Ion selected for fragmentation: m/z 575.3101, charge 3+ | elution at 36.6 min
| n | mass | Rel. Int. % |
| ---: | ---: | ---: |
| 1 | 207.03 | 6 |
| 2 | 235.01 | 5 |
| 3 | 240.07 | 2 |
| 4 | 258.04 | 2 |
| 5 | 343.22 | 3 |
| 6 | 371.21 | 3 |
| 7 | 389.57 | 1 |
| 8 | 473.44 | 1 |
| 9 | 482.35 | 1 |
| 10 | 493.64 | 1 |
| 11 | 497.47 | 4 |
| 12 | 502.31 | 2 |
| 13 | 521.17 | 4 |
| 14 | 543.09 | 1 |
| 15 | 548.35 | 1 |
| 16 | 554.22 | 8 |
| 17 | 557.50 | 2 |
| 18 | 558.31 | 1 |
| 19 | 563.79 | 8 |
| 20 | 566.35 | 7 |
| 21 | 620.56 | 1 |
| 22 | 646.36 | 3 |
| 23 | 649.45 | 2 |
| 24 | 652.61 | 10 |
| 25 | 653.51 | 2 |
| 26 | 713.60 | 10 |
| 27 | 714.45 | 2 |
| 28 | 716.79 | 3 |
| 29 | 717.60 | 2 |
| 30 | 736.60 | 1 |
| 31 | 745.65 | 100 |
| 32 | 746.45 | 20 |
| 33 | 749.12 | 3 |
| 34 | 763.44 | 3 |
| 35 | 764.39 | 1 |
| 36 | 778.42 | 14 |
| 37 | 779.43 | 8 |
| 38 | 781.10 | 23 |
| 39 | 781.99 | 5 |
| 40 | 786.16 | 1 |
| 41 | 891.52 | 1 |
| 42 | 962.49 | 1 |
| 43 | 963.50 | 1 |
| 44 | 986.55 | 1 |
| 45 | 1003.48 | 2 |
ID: YAGEM[Oxidation]GLVIKPM[Oxidation]AIAK
Match probability: 90%
Also possible: -
Precursor mass error: +2.1 ppm | Matched intensity: 55% | Backbone bonds with an ion: 5 of 15
Matched peaks:
ion	m/z
a2+	207.03
b2+	235.01
y14+++	497.47
y15+++	521.17
y6+	646.36
y12++	652.61
y13++	716.79
y14++	745.65
y15++	781.10

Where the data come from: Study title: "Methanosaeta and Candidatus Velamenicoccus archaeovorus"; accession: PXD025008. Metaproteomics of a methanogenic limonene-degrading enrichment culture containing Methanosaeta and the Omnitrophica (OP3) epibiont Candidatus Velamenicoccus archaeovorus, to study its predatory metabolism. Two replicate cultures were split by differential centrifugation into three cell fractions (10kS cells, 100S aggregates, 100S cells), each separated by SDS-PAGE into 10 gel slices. Sample conditions: run type: fraction series; organism: Methanosaeta and Candidatus Velamenicoccus archaeovorus (enrichment culture); material: cells; medium: methanogenic medium with limonene as carbon source; extract: 10 000 S pellet (10kS cells); fraction: gel slice 01. The sample was digested using trypsin. Measured on LTQ Orbitrap Velos (CID). Expect fragment mass errors of up to 0.5 m/z.